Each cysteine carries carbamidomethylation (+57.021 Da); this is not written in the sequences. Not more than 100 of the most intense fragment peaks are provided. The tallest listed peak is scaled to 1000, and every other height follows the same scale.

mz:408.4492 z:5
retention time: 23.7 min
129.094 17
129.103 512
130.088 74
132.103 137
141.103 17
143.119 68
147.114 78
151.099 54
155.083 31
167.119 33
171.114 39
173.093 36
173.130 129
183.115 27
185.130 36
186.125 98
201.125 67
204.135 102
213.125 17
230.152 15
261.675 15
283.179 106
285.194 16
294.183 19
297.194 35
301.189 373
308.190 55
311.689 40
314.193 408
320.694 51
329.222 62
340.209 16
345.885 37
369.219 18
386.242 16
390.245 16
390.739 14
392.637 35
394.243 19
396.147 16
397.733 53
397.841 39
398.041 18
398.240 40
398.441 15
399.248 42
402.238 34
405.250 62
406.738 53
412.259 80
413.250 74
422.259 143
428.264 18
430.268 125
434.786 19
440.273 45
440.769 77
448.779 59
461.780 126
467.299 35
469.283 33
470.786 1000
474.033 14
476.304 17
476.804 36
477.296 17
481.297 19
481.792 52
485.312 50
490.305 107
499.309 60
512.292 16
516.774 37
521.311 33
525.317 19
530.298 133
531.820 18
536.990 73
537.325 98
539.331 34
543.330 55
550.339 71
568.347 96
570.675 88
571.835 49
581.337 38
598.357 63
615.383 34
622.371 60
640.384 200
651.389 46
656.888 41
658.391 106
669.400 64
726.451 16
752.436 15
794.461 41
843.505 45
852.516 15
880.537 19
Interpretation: KTVTPAKAVTTPGKKGATPGK [firm, 99%]
Modifications: none | Chemical formula: C90H160N26O27 | Calculated monoisotopic mass: 2037.1946 Da | Matched intensity: 77% | Source protein: Nucleolin (NCL, P19338) | Order not fixed by the main ion series: K1-T2, P5-A6, G13-K14, G16-A17
Matched peaks:
- 147.114: y1
- 204.135: y2
- 301.189: y3
- 151.099: y3++
- 402.238: y4
- 530.298: y6
- 658.391: y7
- 843.505: y9
- 422.259: y9++
- 470.786: y10++
- 314.193: y10+++
- 521.311: y11++
- 571.835: y12++
- 656.888: y14++
- 536.990: y17+++
- 570.675: y18+++
- 230.152: b2
- 329.222: b3
- 430.268: b4
- 598.357: b6
- 726.451: b7
- 399.248: b8++
- 448.779: b9++
- 499.309: b10++
- 129.103: y1-H2O
- 130.088: y1-NH3
- 186.125: y2-H2O
- 283.179: y3-H2O
- 512.292: y6-H2O
- 640.384: y7-H2O
- 320.694: y7-H2O++
- 413.250: y9-H2O++
- 461.780: y10-H2O++
- 213.125: b2-NH3
- 412.259: b4-H2O
- 581.337: b6-NH3
- 390.245: b8-H2O++
- 390.739: b8-NH3++
- 440.273: b9-NH3++
- 490.305: b10-H2O++
- 143.119: int(AV-CO)
- 155.083: int(PG)
- 171.114: int(AV)
- 173.093: int(AT)
- 173.130: int(TV-CO)
- 183.115: int(TV-H2O)
- 201.125: int(TV)
- 297.194: int(PAK)
- 398.240: int(TPAK)
- 467.299: int(PAKAV)
- 539.331: int(PGKKGA)
- 568.347: int(PAKAVT)
- 537.325: y17+++ isotope

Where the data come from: In terms of species, the sample is from Homo sapiens. The protease used was trypsin. Fragmented by HCD.